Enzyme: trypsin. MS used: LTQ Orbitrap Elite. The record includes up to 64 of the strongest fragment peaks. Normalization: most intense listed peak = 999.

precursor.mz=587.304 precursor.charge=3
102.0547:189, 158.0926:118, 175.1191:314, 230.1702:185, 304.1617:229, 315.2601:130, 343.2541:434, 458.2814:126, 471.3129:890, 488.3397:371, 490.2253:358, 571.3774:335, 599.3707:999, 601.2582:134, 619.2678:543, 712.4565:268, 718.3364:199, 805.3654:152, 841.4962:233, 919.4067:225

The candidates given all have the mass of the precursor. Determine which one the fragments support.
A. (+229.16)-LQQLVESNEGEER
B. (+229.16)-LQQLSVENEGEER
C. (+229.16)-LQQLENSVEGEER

Chosen: C ((+229.16)-LQQLENSVEGEER). How many b and y ions does each candidate match? 8 for A, 8 for B and 12 for C.

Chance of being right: 99%
Peak identities: 175.1191 = y1 | 304.1617 = y2 | 490.2253 = y4 | 619.2678 = y5 | 718.3364 = y6 | 805.3654 = y7 | 919.4067 = y8 | 343.2541 = b1 | 471.3129 = b2 | 599.3707 = b3 | 712.4565 = b4 | 841.4962 = b5 | 158.0926 = y1-NH3 | 601.2582 = y5-H2O | 315.2601 = a1 | 571.3774 = a3 | 102.0547 = immonium E | 230.1702 = cleaved tag